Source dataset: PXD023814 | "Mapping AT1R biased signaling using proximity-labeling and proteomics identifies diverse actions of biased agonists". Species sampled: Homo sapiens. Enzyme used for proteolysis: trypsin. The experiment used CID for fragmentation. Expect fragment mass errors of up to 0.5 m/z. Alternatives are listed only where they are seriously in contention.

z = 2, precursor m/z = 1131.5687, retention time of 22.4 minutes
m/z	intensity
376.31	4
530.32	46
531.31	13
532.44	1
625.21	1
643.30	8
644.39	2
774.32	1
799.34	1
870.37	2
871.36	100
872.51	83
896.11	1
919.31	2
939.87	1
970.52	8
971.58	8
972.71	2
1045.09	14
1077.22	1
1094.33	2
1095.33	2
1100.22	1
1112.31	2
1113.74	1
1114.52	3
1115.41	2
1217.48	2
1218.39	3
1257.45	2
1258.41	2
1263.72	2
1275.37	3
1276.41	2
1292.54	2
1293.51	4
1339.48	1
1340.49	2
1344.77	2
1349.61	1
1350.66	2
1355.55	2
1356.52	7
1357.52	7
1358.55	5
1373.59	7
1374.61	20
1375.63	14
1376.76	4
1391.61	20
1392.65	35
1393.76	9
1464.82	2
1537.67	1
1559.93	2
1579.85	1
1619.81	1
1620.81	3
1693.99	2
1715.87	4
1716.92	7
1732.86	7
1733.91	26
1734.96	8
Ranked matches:
  SSPLGQNDNSEYVPMLPGK[+229.1629] [99%]
Molecular formula: C95[13C]4H157N24[15N]O33S | Calculated mass: 2261.1201 Da | Matched intensity: 48% | Bond coverage: 5 of 18 | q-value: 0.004 | Protein's organism: Homo sapiens | Measured neutral mass: 2261.123 Da
Peak annotations:
376.31	4	y1
530.32	46	y3
531.31	13	y3 iso1
532.44	1	n/a
625.21	1	n/a
643.30	8	y4
644.39	2	y4 iso1
774.32	1	n/a
799.34	1	n/a
870.37	2	n/a
871.36	100	y6
872.51	83	n/a
896.11	1	n/a
919.31	2	n/a
939.87	1	n/a
970.52	8	y7
971.58	8	n/a
972.71	2	n/a
1045.09	14	n/a
1077.22	1	n/a
1094.33	2	n/a
1095.33	2	n/a
1100.22	1	n/a
1112.31	2	n/a
1113.74	1	n/a
1114.52	3	n/a
1115.41	2	n/a
1217.48	2	n/a
1218.39	3	n/a
1257.45	2	n/a
1258.41	2	n/a
1263.72	2	n/a
1275.37	3	b12-NH3
1276.41	2	b12-NH3 iso1
1292.54	2	b12
1293.51	4	n/a
1339.48	1	n/a
1340.49	2	n/a
1344.77	2	n/a
1349.61	1	n/a
1350.66	2	n/a
1355.55	2	n/a
1356.52	7	n/a
1357.52	7	n/a
1358.55	5	n/a
1373.59	7	b13-H2O
1374.61	20	b13-NH3
1375.63	14	b13-NH3 iso1
1376.76	4	n/a
1391.61	20	b13
1392.65	35	n/a
1393.76	9	n/a
1464.82	2	n/a
1537.67	1	n/a
1559.93	2	n/a
1579.85	1	n/a
1619.81	1	n/a
1620.81	3	n/a
1693.99	2	n/a
1715.87	4	b16-NH3
1716.92	7	n/a
1732.86	7	b16
1733.91	26	n/a
1734.96	8	n/a